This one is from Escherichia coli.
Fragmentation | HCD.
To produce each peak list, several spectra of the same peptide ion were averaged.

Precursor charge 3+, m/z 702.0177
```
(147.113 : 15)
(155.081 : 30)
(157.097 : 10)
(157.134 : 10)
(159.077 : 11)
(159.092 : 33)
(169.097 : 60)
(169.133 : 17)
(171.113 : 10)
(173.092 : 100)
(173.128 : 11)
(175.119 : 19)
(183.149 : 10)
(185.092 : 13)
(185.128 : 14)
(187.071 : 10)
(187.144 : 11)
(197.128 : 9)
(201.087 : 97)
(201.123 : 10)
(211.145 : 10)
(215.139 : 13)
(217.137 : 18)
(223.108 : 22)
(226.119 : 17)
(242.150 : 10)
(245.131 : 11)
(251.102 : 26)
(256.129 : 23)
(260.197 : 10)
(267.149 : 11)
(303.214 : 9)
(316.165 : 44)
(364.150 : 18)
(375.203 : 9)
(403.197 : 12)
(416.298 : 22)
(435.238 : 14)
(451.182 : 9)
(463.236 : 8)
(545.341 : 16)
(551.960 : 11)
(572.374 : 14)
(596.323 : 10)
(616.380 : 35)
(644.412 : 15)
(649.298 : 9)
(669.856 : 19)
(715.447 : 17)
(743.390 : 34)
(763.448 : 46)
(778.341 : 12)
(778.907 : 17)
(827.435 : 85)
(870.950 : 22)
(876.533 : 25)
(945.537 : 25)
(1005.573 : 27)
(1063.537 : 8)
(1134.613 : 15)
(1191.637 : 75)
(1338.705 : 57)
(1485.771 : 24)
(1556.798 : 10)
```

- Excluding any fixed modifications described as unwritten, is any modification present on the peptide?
  Negative.

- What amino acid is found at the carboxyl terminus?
  Lysine, K.

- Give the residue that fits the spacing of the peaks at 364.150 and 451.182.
  A difference of 87.032 is observed; it matches serine (S), residue mass 87.032.

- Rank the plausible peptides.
  AEYSPAFFGEELFAELRK (high, 99%)

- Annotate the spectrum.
  y1 147.113
internal SP-CO 157.097
internal GE-CO 159.077
internal PA 169.097
a2 173.092
internal SP 185.092
internal GE 187.071
b2 201.087
internal YS-CO 223.108
internal YS 251.102
internal SPA 256.129
y2 303.214
internal PAF 316.165
b3 364.150
internal SPAF 403.197
y3 416.298
b4 451.182
internal PAFF 463.236
y4 545.341
y10 2+ 596.323
y5 616.380
internal PAFFGE 649.298
y11 2+ 669.856
y12 2+ 743.390
y6 763.448
y13 2+ 778.907
y14 2+ 827.435
y15 2+ 870.950
y7 876.533
y8 1005.573
y9 1134.613
y10 1191.637
y11 1338.705
y12 1485.771
y13 1556.798

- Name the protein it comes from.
  D-2-hydroxyglutarate dehydrogenase (ydiJ, P77748), residues 506 to 523.